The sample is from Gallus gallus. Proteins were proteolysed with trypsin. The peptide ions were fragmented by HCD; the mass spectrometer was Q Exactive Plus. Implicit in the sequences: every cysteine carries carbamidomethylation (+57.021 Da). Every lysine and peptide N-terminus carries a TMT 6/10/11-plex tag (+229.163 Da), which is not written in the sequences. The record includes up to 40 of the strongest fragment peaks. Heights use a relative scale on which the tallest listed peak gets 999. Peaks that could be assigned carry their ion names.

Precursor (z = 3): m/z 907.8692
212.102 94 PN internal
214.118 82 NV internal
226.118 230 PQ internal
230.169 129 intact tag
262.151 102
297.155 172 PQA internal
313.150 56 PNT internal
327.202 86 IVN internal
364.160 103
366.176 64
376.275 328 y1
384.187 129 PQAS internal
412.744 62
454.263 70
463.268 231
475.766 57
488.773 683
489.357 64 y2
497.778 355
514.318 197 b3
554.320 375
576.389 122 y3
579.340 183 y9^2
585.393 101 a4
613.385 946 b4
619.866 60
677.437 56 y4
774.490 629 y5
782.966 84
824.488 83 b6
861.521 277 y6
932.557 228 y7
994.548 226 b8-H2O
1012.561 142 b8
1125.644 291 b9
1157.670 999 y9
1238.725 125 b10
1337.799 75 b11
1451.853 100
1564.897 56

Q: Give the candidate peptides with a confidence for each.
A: VANVPNTSLIVNIPQASPTSIK
Probability correct: 99%
Other candidates: nothing close